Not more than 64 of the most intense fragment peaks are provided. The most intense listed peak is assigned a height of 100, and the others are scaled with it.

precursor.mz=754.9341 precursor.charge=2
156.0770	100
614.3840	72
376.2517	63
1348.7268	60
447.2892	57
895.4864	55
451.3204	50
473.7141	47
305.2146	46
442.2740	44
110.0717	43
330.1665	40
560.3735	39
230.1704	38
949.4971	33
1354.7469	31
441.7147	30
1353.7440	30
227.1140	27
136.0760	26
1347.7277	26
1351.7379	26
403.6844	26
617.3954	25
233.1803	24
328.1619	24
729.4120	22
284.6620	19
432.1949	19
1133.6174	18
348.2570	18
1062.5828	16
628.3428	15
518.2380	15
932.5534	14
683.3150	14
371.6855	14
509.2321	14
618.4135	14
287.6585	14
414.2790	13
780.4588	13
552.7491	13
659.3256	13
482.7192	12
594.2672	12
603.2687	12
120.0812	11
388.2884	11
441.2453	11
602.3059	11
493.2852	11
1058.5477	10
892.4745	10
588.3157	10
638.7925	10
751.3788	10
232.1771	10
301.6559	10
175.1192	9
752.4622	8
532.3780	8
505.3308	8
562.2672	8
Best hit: [TMTpro]-AALGYDYK[TMTpro]
Posterior probability: 99%
Modifications: a TMTpro tag on the N-terminus and a TMTpro tag on K8 | Chemical formula: C58[13C]14H111N11[15N]4O19 | Monoisotopic mass: 1507.8532 Da | From protein: Hematopoietic lineage cell-specific protein (HCLS1, P14317) | Residues: 171-178 | Organism: Homo sapiens | Observed mass: 1507.854 Da | Residues the ladder does not order: none
Fragment assignments: 136.0760: immonium Y; 305.2146: tag ion; 348.2570: a(1); 376.2517: b(1); 447.2892: b(2); 451.3204: y(1); 532.3780: a(3); 560.3735: b(3); 614.3840: y(2); 617.3954: b(4); 729.4120: y(3); 752.4622: a(5); 780.4588: b(5); 892.4745: y(4); 895.4864: b(6); 949.4971: y(5); 1058.5477: b(7); 1062.5828: y(6); 1133.6174: y(7)

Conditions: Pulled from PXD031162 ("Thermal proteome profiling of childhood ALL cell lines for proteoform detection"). The specimen is from Homo sapiens. Experimental condition: material: cells; health: childhood B cell precursor acute lymphoblastic leukemia; extract: soluble protein after heat treatment; fraction: 55. Proteins were digested with trypsin. Acquisition: HCD on Q Exactive HF.